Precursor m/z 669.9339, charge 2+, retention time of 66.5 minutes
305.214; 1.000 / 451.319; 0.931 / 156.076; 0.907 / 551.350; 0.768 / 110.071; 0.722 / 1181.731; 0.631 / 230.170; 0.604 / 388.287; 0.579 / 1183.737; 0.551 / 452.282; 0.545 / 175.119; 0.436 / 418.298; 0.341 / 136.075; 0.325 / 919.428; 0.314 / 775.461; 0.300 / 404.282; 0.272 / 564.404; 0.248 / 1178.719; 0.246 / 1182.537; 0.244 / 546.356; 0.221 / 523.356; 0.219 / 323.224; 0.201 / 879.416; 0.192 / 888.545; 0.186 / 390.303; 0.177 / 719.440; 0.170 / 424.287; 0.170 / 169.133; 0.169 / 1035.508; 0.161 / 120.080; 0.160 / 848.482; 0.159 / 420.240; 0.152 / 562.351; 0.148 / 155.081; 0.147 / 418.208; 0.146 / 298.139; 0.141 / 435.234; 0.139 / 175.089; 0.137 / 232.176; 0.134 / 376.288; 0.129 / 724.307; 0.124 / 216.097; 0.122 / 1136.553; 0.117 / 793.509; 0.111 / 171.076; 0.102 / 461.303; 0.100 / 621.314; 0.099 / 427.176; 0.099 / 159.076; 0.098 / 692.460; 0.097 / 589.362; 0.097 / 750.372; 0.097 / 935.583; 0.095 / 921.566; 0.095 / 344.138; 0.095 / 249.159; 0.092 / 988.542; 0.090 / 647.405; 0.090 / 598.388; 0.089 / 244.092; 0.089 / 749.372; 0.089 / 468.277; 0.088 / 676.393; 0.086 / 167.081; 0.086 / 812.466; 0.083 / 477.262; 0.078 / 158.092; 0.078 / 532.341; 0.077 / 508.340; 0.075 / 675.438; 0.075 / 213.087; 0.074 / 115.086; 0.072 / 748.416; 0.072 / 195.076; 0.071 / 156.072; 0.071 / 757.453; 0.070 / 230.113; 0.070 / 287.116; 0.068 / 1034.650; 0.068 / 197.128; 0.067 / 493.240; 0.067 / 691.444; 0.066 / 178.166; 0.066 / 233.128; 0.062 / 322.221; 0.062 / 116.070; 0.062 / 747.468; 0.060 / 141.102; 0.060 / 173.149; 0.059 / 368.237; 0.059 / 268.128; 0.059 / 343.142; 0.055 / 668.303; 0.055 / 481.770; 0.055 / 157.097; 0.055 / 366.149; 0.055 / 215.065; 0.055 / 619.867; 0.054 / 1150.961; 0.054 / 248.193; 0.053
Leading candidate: [+304.2071]-VGQSVLK[+304.2071]
Posterior probability: 90%
Precursor error: +0.3 ppm
Matched intensity: 20%
From protein: Lysine-specific demethylase 3B (Kdm3b, Q6ZPY7)
Location: 878-884
Taxon: Mus musculus
Neutral mass: 1337.853 Da
Residues the ladder does not order: none
Assignments: 305.214 is whole tag, 451.319 is y(1), 775.461 is b(5), 404.282 is b(1), 564.404 is y(2), 888.545 is b(6), 376.288 is a(1), 461.303 is b(2), 589.362 is b(3), 935.583 is y(6), 676.393 is b(4), 757.453 is b(5)-H2O, 747.468 is a(5)

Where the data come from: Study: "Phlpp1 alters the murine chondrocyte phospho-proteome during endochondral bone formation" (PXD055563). In terms of species, the sample is from Mus musculus. Sample conditions: material: chondrocytes; extract: total protein (unenriched); fraction: 03. Digestion was done with trypsin. Acquisition instrument: Orbitrap Fusion Lumos.